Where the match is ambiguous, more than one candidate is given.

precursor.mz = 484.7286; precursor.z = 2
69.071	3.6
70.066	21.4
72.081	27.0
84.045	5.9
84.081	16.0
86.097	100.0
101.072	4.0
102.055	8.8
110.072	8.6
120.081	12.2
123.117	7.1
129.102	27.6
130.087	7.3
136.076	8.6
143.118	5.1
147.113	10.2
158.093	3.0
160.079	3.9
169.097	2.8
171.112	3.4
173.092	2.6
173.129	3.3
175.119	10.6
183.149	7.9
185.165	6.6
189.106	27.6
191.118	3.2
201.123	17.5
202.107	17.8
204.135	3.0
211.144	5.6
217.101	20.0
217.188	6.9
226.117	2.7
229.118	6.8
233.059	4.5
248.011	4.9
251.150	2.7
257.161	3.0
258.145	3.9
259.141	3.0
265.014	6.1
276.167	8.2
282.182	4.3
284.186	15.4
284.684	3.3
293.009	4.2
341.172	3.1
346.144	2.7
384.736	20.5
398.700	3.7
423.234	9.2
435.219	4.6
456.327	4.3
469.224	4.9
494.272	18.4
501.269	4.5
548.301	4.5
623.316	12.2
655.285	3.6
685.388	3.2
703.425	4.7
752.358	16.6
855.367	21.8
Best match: ICEEAFTR (0.99)
Mods: none | Backbone bonds with an ion: 7 of 7 | Source protein: 2-oxoglutarate dehydrogenase complex component E1 (Ogdh, Q60597) | Organism: Mus musculus
Peak identities: 84.045 -> Imm-E-H2O, 86.097 -> Imm-L/I, 102.055 -> Imm-E, 120.081 -> Imm-F, 158.093 -> y1-NH3, 175.119 -> y1, 189.106 -> a2, 217.101 -> b2, 233.059 -> int CE, 259.141 -> y2-NH3, 276.167 -> y2, 346.144 -> b3, 423.234 -> y3, 494.272 -> y4, 623.316 -> y5, 752.358 -> y6, 855.367 -> y7

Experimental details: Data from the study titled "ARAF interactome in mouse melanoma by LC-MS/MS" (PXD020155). Origin (species): Mus musculus. Protease used: trypsin. Acquired on Q Exactive HF-X with HCD.